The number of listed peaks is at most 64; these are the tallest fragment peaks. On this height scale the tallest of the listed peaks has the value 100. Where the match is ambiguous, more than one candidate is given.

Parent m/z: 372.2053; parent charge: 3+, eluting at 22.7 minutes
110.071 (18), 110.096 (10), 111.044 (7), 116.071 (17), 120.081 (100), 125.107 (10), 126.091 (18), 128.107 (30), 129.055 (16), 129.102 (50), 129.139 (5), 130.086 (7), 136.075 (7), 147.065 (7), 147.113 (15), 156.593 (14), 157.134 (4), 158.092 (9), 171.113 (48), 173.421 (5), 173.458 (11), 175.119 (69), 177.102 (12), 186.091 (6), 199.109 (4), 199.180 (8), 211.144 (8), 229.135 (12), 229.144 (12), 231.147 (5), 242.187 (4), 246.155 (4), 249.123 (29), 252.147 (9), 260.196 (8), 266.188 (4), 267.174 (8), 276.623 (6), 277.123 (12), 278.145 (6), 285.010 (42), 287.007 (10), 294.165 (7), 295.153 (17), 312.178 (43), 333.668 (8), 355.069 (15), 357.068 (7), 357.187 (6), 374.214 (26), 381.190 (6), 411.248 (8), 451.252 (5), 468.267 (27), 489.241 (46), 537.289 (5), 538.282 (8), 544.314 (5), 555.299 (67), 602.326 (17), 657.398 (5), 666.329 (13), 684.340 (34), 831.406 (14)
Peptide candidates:
1) (+42.01)-LKFESGVHR 0.85
Modifications: acetylation on the N-terminus
Precursor error: +0.9 ppm
Intensity explained: 46%
Source protein: Peptide chain release factor 1 (prfA, Q8R5W0)
Protein's organism: Fusobacterium nucleatum
Observed mass: 1113.594 Da
Interpreted peaks: [(175.12, "y1"), (312.18, "y2"), (156.59, "y2++"), (411.25, "y3"), (468.27, "y4"), (555.30, "y5"), (684.34, "y6"), (831.41, "y7"), (158.09, "y1-NH3"), (294.17, "y2-H2O"), (295.15, "y2-NH3"), (537.29, "y5-H2O"), (666.33, "y6-H2O"), (333.67, "y6-H2O++"), (266.19, "b2-H2O"), (128.11, "a1"), (381.19, "internal SGVH"), (110.07, "H immonium"), (120.08, "F immonium")]

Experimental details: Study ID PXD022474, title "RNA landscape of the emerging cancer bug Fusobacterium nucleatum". The sample was obtained from Fusobacterium nucleatum subsp. nucleatum ATCC 23726. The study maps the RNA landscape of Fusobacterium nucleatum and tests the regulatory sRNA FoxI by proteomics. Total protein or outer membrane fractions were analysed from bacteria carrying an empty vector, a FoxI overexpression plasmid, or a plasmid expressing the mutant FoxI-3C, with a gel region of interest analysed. Sample conditions: strain: ATCC 23726. The enzyme used for digestion was trypsin. The fragmentation method was HCD, and the measurements were made on Orbitrap Fusion.